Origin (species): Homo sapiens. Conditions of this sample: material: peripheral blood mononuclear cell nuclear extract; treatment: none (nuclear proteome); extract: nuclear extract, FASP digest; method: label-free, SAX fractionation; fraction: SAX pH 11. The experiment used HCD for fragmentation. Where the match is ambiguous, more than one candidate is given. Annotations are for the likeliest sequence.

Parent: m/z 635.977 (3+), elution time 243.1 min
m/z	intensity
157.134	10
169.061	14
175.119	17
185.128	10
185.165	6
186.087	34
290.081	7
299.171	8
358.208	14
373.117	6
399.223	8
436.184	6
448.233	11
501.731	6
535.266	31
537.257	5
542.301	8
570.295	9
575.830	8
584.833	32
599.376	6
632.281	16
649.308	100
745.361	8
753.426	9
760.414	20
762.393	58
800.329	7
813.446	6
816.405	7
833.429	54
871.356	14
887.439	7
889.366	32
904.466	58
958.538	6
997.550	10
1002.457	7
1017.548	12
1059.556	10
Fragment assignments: int. AI-CO = 157.134 | b_2-NH3 = 169.061 | y_1 = 175.119 | int. AI = 185.128 | b_2 = 186.087 | int. EC(+57.02) = 290.081 | b_3 = 299.171 | y_3 = 448.233 | y_4 = 535.266 | y_5-NH3 = 632.281 | y_5 = 649.308 | y_6-NH3 = 745.361 | y_6 = 762.393 | b_7-H2O = 800.329 | y_7-NH3 = 816.405 | y_7 = 833.429 | b_8-H2O = 871.356 | y_8-NH3 = 887.439 | b_8 = 889.366 | y_8 = 904.466 | b_9 = 1002.457 | y_9 = 1017.548
ID: GQLEC(+57.02)ETAIAALNSC(+57.02)LR [99%]
PTMs: carbamidomethylation on C5 and carbamidomethylation on C15
Share of listed intensity explained: 75%
Bond coverage: 10 of 16